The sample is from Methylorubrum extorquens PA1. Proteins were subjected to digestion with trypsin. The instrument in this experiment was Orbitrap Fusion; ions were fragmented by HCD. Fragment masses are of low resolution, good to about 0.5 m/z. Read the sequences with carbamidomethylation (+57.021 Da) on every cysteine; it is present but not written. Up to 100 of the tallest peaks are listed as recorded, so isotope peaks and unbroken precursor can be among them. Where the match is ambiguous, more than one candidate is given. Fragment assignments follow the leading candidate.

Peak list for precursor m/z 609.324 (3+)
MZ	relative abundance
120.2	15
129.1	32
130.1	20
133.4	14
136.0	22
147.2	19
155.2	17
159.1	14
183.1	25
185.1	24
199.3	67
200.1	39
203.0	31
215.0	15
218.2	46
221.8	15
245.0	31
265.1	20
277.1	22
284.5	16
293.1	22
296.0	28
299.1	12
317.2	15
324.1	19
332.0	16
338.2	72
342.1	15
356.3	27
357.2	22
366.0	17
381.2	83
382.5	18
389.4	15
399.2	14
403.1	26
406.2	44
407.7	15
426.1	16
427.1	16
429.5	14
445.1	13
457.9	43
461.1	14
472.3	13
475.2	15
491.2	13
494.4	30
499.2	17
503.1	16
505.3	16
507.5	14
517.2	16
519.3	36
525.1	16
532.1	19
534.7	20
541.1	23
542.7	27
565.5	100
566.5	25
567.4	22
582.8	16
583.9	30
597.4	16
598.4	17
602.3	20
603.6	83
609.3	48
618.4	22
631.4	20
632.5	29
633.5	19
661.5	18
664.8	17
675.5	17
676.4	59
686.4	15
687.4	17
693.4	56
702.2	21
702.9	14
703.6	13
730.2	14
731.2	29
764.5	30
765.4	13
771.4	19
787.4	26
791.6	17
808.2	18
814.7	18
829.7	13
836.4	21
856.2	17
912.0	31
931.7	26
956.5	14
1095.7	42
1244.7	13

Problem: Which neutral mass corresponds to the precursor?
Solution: A neutral mass of 1824.950 Da follows from (m/z − 1.00728) × 3.

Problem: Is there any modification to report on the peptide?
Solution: No reportable modification.

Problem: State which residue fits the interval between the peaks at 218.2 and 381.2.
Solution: Gap of 163.0 observed, consistent with residue mass 163.1 for tyrosine (Y).

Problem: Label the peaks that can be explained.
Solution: 147.2 y1, 218.2 y2, 381.2 y3, 494.4 y4, 565.5 y5, 693.4 y6, 764.5 y7, 1095.7 y10, 356.3 b3, 519.3 b4, 632.5 b5, 532.1 b9++, 631.4 b11++, 129.1 y1-H2O, 338.2 b3-H2O, 199.3 a2, 603.6 precursor-H2O+++, 136.0 imm. Y, 566.5 y5 M+1, 765.4 y7 M+1

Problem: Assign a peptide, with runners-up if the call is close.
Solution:
* LLEYLVSDEAQALYAK: confident

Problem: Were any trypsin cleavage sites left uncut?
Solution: No site was missed.